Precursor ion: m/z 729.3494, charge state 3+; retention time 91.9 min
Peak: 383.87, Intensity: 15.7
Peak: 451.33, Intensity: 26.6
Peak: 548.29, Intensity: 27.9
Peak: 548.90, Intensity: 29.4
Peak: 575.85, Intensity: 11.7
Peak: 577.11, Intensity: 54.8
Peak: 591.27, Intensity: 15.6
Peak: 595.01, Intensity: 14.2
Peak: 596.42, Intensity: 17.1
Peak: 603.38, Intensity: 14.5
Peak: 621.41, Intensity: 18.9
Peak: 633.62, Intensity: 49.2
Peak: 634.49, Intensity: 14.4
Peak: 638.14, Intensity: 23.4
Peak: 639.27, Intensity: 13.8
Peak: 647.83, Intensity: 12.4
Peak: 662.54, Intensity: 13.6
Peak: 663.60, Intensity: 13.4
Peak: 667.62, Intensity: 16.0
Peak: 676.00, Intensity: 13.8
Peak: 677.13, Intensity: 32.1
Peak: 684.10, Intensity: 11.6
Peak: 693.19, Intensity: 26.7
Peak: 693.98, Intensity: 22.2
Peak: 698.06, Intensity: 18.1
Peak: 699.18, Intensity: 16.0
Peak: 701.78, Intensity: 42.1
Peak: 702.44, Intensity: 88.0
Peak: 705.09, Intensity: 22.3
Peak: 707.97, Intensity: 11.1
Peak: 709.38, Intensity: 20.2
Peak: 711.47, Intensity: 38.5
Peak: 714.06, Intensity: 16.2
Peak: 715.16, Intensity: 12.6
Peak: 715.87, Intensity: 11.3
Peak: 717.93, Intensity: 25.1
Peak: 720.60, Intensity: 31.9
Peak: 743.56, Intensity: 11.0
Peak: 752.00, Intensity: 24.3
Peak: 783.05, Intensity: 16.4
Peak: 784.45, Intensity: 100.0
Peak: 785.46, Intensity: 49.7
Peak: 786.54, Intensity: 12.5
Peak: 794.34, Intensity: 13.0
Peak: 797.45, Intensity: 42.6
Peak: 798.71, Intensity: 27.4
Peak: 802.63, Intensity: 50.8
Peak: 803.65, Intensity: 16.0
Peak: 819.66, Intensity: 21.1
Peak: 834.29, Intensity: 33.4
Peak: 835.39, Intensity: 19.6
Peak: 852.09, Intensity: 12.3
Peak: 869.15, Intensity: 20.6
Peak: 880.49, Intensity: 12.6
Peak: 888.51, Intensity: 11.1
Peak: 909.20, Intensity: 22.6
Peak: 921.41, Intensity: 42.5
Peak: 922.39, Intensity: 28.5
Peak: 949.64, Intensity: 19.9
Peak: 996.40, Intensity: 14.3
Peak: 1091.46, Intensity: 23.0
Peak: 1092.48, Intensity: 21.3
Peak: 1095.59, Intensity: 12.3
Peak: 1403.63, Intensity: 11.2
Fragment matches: 577.11 is b(8)++; 591.27 is y(4); 603.38 is b(3)-H2O; 621.41 is b(3); 633.62 is b(9)++; 677.13 is b(10)++; 701.78 is y(12)++; 784.45 is b(4); 785.46 is b(4) iso1; 798.71 is b(12)++; 834.29 is y(6); 835.39 is y(6) iso1; 921.41 is y(7); 922.39 is y(7) iso1; 996.40 is b(6); 1091.46 is y(9); 1095.59 is b(7)
Assignment: (+304.21)-SQTYPDVGLSNEDWDR, secure, 99%
Formula: C88[13C]7H141N23[15N]2O34 | Theoretical neutral mass: 2185.0248 Da | Cleavages seen: 8 of 15 | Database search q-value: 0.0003 | Protein match: Glutamate receptor-interacting protein 1 (Grip1, P97879) | Location: 853-868 | Neutral mass: 2185.026 Da

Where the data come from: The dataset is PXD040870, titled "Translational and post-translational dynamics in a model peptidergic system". The sample under study is from Rattus norvegicus. Recorded for this sample: strain: Sprague Dawley; material: supraoptic nucleus (neuronal cell bodies); group: treatments mixed within TMT plex: control and 48 h water deprivation; fraction: 13. Enzyme: trypsin. Fragment spectra were generated by CID and measured on Orbitrap Fusion Lumos. Fragment m/z values are accurate only to about 0.5.